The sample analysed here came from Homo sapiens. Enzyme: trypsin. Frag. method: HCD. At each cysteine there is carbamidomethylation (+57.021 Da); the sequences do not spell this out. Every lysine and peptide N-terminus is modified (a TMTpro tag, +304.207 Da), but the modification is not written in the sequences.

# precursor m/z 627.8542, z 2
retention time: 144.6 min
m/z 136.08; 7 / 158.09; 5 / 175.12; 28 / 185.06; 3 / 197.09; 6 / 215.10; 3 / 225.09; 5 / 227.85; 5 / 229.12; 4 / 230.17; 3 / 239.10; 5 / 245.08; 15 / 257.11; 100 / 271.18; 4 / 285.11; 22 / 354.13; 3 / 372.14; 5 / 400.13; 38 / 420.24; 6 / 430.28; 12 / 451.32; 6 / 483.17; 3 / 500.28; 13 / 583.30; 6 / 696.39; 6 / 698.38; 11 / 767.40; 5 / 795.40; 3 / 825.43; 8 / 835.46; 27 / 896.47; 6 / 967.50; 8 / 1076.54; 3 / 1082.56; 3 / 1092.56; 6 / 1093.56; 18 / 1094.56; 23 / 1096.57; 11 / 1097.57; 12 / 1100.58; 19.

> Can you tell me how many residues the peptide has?
The peptide has 8 residues.

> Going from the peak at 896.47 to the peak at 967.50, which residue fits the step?
The gap equals 71.03 and corresponds to alanine (A), which has a residue mass of 71.04.

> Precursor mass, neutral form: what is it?
Result 1253.694 Da; calc: (m/z − 1.00728) × 2.

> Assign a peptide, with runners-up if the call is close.
1. DYLEAAIR (99%)

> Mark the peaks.
136.08: imm Y; 158.09: y1-NH3; 175.12: y1; 271.18: y2-NH3; 420.24: b1; 430.28: y4; 583.30: b2; 696.39: b3; 825.43: b4; 835.46: y7; 896.47: b5; 967.50: b6

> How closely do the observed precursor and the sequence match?
Referenced to the computed m/z of 627.8543, the error is -0.2 ppm.

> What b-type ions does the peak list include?
b1, b2, b3, b4, b5 and b6.